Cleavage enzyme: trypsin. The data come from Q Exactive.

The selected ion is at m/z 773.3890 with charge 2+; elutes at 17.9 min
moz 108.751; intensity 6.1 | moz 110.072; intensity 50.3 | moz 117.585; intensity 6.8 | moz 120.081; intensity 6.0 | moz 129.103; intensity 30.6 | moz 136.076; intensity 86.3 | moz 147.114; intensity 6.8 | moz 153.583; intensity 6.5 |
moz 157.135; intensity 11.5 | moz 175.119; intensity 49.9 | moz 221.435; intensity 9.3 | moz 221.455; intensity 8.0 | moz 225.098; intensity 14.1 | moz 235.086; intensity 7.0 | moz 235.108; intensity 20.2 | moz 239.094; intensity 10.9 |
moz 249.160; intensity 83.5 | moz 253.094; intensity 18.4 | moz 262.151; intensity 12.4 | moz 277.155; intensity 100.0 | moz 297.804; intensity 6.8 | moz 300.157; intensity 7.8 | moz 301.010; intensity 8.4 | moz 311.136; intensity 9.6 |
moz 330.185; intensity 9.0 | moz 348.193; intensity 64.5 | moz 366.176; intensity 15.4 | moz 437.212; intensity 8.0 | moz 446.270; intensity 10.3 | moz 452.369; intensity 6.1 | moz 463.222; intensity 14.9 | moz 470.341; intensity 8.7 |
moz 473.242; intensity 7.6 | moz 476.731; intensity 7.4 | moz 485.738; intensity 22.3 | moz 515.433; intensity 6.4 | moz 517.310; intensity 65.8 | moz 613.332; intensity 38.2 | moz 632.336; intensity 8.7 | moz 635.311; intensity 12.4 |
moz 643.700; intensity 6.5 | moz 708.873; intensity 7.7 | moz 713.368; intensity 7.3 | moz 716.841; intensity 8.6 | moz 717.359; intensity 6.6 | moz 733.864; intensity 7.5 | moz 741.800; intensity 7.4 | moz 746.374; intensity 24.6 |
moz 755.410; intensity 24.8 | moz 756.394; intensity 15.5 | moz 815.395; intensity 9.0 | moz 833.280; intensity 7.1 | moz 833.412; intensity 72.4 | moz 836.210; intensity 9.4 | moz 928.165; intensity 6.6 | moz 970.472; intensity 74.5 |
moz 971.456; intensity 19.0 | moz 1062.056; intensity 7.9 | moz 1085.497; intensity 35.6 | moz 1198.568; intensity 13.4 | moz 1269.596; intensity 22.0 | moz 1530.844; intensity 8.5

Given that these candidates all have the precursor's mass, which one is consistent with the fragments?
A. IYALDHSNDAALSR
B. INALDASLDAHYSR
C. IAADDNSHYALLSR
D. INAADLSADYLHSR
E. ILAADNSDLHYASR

Chosen: A (IYALDHSNDAALSR). Ion types: b and y; matched: 16 for A, 3 for B, 3 for C, 4 for D and 3 for E.

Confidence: confident, 99%
Peak labels:
imm H 110.072
imm Y 136.076
y1 175.119
internal HS 225.098
internal YA 235.108
a2 249.160
internal DH 253.094
y2 262.151
b2 277.155
internal ALD 300.157
b3-H2O 330.185
b3 348.193
internal LDH 366.176
internal ALDH 437.212
y4 446.270
internal YALD 463.222
y9-H2O++ 476.731
y9++ 485.738
y5 517.310
y6 632.336
y12++ 635.311
b6 713.368
y13++ 716.841
y7 746.374
y8-H2O 815.395
y8 833.412
y9 970.472
y10 1085.497
y11 1198.568